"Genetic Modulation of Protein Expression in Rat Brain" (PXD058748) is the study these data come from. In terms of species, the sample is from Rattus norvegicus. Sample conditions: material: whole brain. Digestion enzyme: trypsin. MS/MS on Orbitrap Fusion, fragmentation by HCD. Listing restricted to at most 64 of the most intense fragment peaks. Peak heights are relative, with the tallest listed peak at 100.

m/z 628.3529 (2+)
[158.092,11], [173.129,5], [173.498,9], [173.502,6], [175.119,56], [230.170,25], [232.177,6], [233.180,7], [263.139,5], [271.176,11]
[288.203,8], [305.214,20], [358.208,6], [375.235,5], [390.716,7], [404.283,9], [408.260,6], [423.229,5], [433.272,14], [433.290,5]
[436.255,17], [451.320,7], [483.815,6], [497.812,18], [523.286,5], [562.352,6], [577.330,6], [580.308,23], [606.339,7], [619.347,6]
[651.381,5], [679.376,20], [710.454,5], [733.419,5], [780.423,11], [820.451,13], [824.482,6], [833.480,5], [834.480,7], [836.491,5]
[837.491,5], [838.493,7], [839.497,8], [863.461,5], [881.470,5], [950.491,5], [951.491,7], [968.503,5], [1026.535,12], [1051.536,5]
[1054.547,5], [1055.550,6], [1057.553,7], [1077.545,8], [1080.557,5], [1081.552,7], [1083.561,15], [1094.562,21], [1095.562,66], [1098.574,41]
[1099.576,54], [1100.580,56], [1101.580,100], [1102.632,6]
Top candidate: [+304.2071]-MSGVTTSLR
Est. probability: 0.99
Alternative assignments: nothing close
Modified residues: a TMTpro tag on the N-terminus
Chemical formula: C46[13C]7H95N13[15N]2O17S
Precursor error: -1.1 ppm
Bonds covered: 8 of 8
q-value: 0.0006
Observed mass: 1254.691 Da
Explained peaks: 175.12: y1 | 288.20: y2 | 375.24: y3 | 577.33: y5 | 733.42: y7 | 820.45: y8 | 436.26: b1 | 523.29: b2 | 580.31: b3 | 679.38: b4 | 780.42: b5 | 881.47: b6 | 968.50: b7 | 158.09: y1-NH3 | 271.18: y2-NH3 | 358.21: y3-NH3 | 863.46: b6-H2O | 950.49: b7-H2O | 408.26: a1 | 651.38: a4 | 619.35: precursor-H2O++ | 305.21: tag ion